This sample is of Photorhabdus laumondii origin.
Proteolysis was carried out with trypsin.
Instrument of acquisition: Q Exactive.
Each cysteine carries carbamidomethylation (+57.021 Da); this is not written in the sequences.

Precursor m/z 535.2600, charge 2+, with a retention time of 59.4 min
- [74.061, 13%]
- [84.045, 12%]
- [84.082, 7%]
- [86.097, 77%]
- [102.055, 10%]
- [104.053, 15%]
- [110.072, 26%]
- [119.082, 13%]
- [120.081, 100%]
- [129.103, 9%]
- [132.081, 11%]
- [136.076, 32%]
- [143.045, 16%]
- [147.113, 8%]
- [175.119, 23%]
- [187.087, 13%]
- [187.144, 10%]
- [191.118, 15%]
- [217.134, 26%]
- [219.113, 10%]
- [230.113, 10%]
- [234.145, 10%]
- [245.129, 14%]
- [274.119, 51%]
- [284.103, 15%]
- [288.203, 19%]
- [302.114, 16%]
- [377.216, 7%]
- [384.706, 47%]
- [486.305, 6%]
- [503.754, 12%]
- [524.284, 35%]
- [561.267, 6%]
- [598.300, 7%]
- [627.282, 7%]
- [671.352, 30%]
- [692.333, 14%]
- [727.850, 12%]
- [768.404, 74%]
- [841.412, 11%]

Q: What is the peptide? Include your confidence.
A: DWPFFTTR
Reliability: very high, 99%

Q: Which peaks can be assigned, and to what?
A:
| m/z | ion |
|---|---|
| 74.06 | imm. T |
| 120.08 | imm. F |
| 175.12 | y1 |
| 217.13 | int PF-CO |
| 245.13 | int PF |
| 274.12 | a2 |
| 284.10 | b2-H2O |
| 302.11 | b2 |
| 377.22 | y3 |
| 384.71 | y6++ |
| 524.28 | y4 |
| 671.35 | y5 |
| 768.40 | y6 |

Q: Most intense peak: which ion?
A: The peak at m/z 120.081 is assigned to imm. F, which represents the immonium ion of phenylalanine.

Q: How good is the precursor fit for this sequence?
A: By calculation the m/z is 535.2587, which means an error of +2.4 ppm.

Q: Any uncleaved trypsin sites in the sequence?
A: No.